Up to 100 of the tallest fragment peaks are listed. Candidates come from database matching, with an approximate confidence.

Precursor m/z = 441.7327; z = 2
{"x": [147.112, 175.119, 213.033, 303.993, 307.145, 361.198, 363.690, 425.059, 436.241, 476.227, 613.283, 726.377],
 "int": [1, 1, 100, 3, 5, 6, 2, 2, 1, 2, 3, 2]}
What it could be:
1) GVIHDWR (0.99)
PTMs: none | Precursor mass error: +0.1 ppm | Matched intensity: 17% | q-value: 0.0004 | Residues the ladder does not order: G1-V2
Marked peaks:
y1	175.119
y4 2+	307.145
y2	361.198
y5 2+	363.690
y3	476.227
y4	613.283
y5	726.377

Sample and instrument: Sample organism: Danio rerio. Outer segments isolated from dissected retinae, sucrose gradient enrichment, iST kit digestion (trypsin), iRT spike-in; nanoLC C18 (M-Class) on Q Exactive HF-X, DDA top20 HCD, label-free quantification. Protease used: trypsin. Ion dissociation was performed by HCD.